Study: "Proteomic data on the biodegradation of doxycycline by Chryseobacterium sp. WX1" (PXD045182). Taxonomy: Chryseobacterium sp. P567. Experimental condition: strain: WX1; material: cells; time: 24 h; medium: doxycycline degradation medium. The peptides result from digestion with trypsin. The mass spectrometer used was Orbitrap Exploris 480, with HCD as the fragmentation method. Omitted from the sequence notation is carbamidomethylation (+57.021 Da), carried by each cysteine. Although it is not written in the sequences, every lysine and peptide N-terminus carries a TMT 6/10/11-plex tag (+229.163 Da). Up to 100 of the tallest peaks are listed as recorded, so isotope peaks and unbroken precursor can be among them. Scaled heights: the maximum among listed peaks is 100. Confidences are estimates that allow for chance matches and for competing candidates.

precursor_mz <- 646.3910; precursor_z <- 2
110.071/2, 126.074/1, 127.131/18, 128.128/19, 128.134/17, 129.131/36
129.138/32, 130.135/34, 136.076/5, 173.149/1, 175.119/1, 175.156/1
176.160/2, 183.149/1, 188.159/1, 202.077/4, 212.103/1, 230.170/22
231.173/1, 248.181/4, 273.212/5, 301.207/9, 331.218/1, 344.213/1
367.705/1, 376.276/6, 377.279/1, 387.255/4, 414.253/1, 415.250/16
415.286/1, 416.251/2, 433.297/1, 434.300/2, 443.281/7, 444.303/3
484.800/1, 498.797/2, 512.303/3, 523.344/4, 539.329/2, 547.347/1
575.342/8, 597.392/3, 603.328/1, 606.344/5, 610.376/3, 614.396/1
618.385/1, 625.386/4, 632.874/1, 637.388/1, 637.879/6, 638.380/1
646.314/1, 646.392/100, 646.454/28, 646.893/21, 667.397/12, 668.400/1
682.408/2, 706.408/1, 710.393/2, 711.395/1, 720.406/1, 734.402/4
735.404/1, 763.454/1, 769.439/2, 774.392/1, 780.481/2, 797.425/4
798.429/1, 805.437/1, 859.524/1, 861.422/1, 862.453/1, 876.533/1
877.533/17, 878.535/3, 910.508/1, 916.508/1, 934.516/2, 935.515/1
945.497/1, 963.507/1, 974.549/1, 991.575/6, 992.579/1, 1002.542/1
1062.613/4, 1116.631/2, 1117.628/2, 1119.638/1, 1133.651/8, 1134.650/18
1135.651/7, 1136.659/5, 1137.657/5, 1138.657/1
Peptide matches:
1) ANPIGSFK (prob. 99%)
Calculated mass: 1290.7702 Da | Precursor mass error: -2.1 ppm | Bond coverage: 7 of 7 | Observed mass: 1290.767 Da
Peaks accounted for: 127.131 (tag reporter), 128.128 (tag reporter), 128.134 (tag reporter), 129.131 (tag reporter), 129.138 (tag reporter), 130.135 (tag reporter), 230.170 (whole tag), 231.173 (whole tag M+1), 273.212 (a1), 301.207 (b1), 376.276 (y1), 377.279 (y1 M+1), 387.255 (a2), 415.250 (b2), 416.251 (b2 M+1), 512.303 (b3), 523.344 (y2), 597.392 (a4), 610.376 (y3), 625.386 (b4), 637.388 (precursor-18^2+), 637.879 (precursor-17^2+), 638.380 (precursor-17^2+ M+1), 646.392 (precursor^2+), 646.893 (precursor^2+ M+1), 667.397 (y4), 668.400 (y4 M+1), 682.408 (b5), 763.454 (y5-17), 769.439 (b6), 780.481 (y5), 859.524 (y6-18), 877.533 (y6), 878.535 (y6 M+1), 916.508 (b7), 974.549 (y7-17), 991.575 (y7), 992.579 (y7 M+1)